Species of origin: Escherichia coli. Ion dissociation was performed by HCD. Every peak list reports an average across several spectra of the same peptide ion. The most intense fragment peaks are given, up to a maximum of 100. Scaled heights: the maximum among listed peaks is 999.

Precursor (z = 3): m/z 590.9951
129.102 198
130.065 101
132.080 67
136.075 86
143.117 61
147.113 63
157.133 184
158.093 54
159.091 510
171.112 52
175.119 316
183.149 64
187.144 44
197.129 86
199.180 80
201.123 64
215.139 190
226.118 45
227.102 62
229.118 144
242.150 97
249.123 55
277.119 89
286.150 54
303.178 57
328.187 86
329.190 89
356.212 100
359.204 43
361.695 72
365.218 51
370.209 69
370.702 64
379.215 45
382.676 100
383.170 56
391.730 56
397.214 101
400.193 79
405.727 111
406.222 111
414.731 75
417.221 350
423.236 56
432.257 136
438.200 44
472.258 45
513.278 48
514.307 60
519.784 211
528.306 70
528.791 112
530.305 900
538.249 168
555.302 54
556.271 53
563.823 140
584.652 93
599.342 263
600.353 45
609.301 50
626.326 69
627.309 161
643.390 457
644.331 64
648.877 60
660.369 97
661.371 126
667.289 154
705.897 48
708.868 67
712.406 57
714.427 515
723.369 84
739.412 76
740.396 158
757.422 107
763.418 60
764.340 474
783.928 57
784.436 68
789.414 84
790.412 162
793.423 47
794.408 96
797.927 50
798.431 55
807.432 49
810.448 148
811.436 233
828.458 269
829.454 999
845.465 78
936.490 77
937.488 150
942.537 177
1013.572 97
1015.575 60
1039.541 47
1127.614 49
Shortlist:
  QTGK(+58.01)TALAIDAIINQR 99%
Mods: carboxymethylation on K4; Calculated monoisotopic mass: 1769.9636 Da; Bonds covered: 7 of 15; Protein: ATP synthase subunit alpha (atpA, P0ABB0); Organism: Escherichia coli
Annotation: 175.119 [y1] | 303.178 [y2] | 417.221 [y3] | 530.305 [y4] | 643.390 [y5] | 714.427 [y6] | 1013.572 [y9] | 158.093 [y1-NH3] | 286.150 [y2-NH3] | 400.193 [y3-NH3] | 513.278 [y4-NH3] | 556.271 [b5-H2O] | 627.309 [b6-H2O] | 740.396 [b7-H2O] | 370.702 [b7-H2O++] | 811.436 [b8-H2O] | 406.222 [b8-H2O++] | 1039.541 [b10-H2O] | 201.123 [int ID-CO] | 229.118 [int ID]